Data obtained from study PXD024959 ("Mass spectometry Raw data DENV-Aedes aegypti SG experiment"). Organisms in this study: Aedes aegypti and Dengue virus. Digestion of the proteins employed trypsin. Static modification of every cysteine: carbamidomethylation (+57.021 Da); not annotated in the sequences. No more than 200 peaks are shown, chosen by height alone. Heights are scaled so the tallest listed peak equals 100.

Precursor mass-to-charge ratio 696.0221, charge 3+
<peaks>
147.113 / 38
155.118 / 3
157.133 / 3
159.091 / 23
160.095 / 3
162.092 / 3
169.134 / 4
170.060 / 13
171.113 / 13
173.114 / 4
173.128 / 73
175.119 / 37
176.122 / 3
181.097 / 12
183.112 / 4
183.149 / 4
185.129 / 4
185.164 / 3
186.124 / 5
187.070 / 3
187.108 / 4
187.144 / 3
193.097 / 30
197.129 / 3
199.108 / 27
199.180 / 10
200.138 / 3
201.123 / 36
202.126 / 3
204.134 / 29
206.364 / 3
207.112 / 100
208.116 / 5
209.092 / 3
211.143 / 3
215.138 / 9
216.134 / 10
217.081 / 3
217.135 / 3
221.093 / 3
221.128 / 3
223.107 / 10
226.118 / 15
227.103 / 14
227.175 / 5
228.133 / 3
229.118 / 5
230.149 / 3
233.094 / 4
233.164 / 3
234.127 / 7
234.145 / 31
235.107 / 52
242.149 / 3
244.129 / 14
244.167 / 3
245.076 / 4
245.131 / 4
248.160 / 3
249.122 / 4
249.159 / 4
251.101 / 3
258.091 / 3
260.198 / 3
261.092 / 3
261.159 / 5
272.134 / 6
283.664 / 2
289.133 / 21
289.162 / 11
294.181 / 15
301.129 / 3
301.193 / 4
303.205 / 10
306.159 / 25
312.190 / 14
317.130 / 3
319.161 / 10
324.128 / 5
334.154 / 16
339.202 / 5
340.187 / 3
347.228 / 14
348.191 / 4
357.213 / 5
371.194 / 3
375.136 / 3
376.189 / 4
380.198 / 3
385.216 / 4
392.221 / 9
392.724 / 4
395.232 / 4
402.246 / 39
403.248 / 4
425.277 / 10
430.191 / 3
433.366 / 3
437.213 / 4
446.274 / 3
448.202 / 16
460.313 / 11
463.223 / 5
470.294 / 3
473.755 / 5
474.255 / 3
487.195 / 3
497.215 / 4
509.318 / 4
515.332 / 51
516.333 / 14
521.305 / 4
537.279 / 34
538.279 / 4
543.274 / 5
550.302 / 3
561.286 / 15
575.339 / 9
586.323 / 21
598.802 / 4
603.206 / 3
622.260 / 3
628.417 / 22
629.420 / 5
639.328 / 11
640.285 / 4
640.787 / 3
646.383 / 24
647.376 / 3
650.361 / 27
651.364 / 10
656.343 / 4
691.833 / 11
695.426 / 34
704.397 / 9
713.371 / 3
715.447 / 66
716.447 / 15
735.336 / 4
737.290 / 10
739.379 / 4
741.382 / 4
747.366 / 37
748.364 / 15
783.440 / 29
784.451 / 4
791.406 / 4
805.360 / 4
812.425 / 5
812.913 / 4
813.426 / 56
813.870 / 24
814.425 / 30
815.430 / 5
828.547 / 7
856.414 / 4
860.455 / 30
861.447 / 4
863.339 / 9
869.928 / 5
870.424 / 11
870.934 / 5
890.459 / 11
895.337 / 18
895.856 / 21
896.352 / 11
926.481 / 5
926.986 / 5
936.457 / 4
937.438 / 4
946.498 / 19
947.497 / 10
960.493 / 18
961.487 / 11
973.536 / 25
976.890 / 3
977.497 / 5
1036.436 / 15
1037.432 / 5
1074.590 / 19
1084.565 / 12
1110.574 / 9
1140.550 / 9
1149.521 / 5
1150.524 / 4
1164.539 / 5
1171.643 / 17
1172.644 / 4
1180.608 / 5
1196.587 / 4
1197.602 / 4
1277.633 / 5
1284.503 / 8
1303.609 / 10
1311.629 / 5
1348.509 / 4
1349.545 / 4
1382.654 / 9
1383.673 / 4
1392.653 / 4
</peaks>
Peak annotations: 147.11 y1, 207.11 a2, 208.12 a2 13C, 216.13 y2-H2O, 234.15 y2, 235.11 b2, 324.13 int HAD, 347.23 y3, 348.19 b3, 357.21 int LDK, 376.19 int FLD, 392.22 y7++, 392.72 y7++ 13C, 437.21 b8-NH3++, 460.31 y4, 463.22 b4, 470.29 int LDKL, 473.76 y8++, 474.26 y8++ 13C, 487.20 int YHAD, 575.34 y5, 598.80 y10++, 646.38 y6, 691.83 y12++, 704.40 b6, 739.38 y13-H2O++, 747.37 b13-H2O++, 783.44 y7, 805.36 b14-NH3++, 812.43 y14++, 813.87 b14++, 869.93 y15++, 870.42 b15++, 870.93 b15++ 13C, 890.46 b8, 926.48 y16++, 926.99 y16++ 13C, 946.50 y8, 947.50 y8 13C, 977.50 b9, 1140.55 b10, 1196.59 y10, 1303.61 b11, 1311.63 y11, 1382.65 y12
Likeliest peptide: SFLDKLADSYYHADILSK
Reliability: 99%
Precursor error: +1.2 ppm
Intensity explained: 27%
Bond coverage: 15 of 17